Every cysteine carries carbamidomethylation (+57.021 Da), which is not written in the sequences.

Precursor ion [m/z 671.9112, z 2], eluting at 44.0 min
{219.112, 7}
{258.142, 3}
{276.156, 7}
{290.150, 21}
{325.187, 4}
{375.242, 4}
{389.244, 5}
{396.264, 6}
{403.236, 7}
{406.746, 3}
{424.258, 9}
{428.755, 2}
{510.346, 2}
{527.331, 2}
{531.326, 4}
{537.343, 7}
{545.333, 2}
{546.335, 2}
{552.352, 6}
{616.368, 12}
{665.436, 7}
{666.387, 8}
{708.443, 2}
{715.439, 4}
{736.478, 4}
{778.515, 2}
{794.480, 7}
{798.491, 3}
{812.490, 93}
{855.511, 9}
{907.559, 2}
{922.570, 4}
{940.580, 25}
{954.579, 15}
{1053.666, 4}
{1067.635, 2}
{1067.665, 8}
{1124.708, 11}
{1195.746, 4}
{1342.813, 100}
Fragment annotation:
| m/z | ion |
|---|---|
| 219.112 | b2 |
| 258.142 | y2-H2O |
| 276.156 | y2 |
| 290.150 | b3 |
| 325.187 | int PVAG |
| 375.242 | a4 |
| 389.244 | y3 |
| 396.264 | int KPVA |
| 403.236 | b4 |
| 406.746 | y8²⁺ |
| 424.258 | int PVAGV |
| 527.331 | y10²⁺ |
| 531.326 | b5 |
| 537.343 | int PVAGVI |
| 545.333 | y5 |
| 616.368 | y6 |
| 715.439 | y7 |
| 794.480 | y8-H2O |
| 798.491 | b8 |
| 812.490 | y8 |
| 855.511 | b9 |
| 922.570 | y9-H2O |
| 940.580 | y9 |
| 954.579 | b10 |
| 1053.666 | y10 |
| 1067.665 | b11 |
| 1124.708 | y11 |
| 1195.746 | y12 |
| 1342.813 | p |
Leading candidate: FAALKPVAGVIEK - confident, 99%
Formula: C64H107N15O16 | Precursor error: +4.3 ppm | Share of listed intensity explained: 91% | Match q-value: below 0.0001 | Observed mass: 1341.808 Da | Order taken from the database: E12-K13

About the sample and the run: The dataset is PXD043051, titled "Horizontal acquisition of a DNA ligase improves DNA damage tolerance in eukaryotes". Derived from Adineta vaga. Recorded for this sample: material: whole animal soluble protein extract. Digest: trypsin. What were the spectra measured on? timsTOF Pro.